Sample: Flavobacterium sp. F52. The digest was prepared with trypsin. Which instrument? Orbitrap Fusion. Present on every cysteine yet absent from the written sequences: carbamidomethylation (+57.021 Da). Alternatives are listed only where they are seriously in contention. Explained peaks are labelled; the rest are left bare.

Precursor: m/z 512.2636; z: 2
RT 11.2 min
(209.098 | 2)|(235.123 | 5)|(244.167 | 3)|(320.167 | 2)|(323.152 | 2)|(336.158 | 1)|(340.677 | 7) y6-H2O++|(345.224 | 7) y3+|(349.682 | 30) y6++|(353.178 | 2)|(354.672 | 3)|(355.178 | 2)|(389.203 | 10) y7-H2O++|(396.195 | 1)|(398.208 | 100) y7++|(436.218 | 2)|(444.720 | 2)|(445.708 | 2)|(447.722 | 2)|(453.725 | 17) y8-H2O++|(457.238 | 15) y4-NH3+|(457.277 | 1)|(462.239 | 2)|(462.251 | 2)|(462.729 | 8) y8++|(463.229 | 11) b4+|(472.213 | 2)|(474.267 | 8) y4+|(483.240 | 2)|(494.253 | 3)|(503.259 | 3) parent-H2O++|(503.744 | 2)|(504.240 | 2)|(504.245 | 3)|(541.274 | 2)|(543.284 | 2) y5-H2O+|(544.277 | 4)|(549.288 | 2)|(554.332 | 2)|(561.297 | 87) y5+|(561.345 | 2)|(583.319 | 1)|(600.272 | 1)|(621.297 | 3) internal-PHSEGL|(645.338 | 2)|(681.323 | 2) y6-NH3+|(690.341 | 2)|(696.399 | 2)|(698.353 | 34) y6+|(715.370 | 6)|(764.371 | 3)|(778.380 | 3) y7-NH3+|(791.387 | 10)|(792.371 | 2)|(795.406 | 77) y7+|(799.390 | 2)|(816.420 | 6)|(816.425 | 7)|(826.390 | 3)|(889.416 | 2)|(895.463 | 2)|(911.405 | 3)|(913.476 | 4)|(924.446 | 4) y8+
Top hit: VEPHSEGLR, 0.99
PTMs: none
Elemental formula: C43H70N14O15
Monoisotopic mass: 1022.5145 Da
Bond coverage: 6 of 8
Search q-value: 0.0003
Measured neutral mass: 1022.513 Da